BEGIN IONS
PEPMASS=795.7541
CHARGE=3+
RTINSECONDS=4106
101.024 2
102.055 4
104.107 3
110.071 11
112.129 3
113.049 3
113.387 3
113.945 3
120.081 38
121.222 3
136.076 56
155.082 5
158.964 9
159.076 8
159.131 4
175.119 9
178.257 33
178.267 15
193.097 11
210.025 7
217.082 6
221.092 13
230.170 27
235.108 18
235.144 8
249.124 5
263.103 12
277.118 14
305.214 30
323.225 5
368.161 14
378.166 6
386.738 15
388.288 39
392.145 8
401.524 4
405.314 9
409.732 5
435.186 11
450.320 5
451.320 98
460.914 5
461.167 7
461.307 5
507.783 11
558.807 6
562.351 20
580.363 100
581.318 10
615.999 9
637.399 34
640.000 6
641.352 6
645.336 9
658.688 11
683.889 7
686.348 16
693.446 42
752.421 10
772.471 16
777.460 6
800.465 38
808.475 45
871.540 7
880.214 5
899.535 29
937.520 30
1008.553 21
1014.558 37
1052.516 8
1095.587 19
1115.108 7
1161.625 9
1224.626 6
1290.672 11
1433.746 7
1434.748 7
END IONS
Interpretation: K(tmtpro)FGYVDFESAEDLEK(tmtpro)
Posterior probability: 0.98
Error: +0.3 ppm
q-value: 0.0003
Protein match: Nucleolin (Ncl, P09405)
Location: 350-364
Taxon: Mus musculus
Observed mass: 2384.240 Da
Stretches of unproven order: K1-G3
What each peak is:
102.055 immonium E
120.081 immonium F
136.076 immonium Y
159.076 int. SA
193.097 int. GY-CO
217.082 int. ES
221.092 int. GY
235.108 int. DF-CO
249.124 int. FE-CO
263.103 int. DF
277.118 int. FE
305.214 tag ion
368.161 int. FGY
378.166 int. YVD
392.145 int. DFE
405.314 a1
435.186 int. GYVD
451.320 y1
507.783 b6 2+
562.351 y2-H2O
580.363 y2
581.318 b7 2+
637.399 b3
686.348 y9 2+
693.446 y3
772.471 a4
800.465 b4
808.475 y4
871.540 a5
899.535 b5
937.520 y5
1008.553 y6
1014.558 b6
1095.587 y7
1161.625 b7
1224.626 y8
1290.672 b8

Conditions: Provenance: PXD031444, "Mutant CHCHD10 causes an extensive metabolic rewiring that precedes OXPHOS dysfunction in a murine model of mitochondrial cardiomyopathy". The biological source of the sample is Mus musculus. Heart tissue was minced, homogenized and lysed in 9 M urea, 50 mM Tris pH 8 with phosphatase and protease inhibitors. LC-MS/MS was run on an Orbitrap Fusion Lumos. Experimental condition: material: heart. Proteolysis: trypsin. Precursors were fragmented using HCD; instrument: Orbitrap Fusion Lumos.